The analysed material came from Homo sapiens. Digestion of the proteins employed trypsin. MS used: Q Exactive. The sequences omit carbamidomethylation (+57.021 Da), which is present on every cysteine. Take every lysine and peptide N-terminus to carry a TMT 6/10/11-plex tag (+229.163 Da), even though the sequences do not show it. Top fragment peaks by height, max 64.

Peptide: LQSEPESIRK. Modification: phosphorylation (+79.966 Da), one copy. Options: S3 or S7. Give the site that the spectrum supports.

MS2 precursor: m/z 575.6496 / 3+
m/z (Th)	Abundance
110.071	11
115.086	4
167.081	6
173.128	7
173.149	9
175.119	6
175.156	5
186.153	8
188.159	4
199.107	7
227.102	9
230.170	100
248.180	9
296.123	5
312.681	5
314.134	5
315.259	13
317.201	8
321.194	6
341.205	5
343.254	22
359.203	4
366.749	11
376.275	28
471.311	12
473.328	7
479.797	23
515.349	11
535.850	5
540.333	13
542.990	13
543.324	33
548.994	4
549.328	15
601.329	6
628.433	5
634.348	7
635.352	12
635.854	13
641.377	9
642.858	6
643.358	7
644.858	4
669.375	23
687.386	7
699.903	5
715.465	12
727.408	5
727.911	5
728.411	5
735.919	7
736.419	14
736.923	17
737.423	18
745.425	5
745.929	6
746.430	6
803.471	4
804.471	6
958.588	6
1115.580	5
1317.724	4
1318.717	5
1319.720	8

There is a fit between y4++ at 366.749, y6++ at 479.797 and y6 at 958.588 and S3, and none between y4++ at 366.749, y6++ at 479.797 and y6 at 958.588 and S7. The modification is located at S3, i.e. LQS[Phospho]EPESIRK.

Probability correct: 0.99
What each peak is:
230.17 → intact tag
376.28 → y1
479.80 → y6++
669.38 → b4-H3PO4
343.25 → b1
315.26 → a1
542.99 → precursor-H3PO4+++
540.33 → b3-H3PO4
715.47 → y4-NH3
471.31 → b2
515.35 → y2-NH3
366.75 → y4++
643.36 → y9-H3PO4++ iso1
642.86 → y9-H3PO4++
958.59 → y6
628.43 → y3-NH3
296.12 → int(PES-H2O)
314.13 → int(PES)